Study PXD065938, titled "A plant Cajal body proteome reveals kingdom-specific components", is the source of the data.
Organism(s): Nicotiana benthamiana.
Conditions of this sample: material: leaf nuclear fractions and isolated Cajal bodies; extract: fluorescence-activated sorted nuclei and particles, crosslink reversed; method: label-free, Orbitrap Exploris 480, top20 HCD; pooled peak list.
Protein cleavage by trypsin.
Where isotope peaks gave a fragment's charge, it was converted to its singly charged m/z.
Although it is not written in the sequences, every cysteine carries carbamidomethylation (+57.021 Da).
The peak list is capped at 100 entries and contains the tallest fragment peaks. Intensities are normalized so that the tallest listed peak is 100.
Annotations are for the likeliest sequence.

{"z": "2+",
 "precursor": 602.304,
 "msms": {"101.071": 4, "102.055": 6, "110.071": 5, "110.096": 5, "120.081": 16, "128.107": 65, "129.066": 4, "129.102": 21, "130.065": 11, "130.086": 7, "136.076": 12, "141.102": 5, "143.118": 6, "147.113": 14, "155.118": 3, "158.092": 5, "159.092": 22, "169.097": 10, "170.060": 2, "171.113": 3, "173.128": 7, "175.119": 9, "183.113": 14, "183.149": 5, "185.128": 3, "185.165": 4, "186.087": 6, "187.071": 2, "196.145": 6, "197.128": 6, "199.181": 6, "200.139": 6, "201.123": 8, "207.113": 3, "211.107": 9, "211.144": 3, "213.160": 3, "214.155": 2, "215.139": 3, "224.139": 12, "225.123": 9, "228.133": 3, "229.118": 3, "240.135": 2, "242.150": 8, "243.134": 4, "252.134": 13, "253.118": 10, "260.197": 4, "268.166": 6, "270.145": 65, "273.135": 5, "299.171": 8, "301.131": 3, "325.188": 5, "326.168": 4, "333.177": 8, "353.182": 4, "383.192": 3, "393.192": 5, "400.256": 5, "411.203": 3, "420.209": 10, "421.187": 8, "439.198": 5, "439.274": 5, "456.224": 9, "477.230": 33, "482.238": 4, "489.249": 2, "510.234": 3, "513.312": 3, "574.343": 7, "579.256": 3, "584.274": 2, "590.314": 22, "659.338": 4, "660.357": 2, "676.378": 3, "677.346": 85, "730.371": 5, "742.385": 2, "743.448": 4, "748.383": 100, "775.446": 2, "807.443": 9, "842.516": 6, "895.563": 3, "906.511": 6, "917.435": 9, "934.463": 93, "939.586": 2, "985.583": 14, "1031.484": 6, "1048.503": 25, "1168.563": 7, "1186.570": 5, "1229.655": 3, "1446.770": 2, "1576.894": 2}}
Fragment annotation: none made
Match: not identified
Measured neutral mass: 1202.593 Da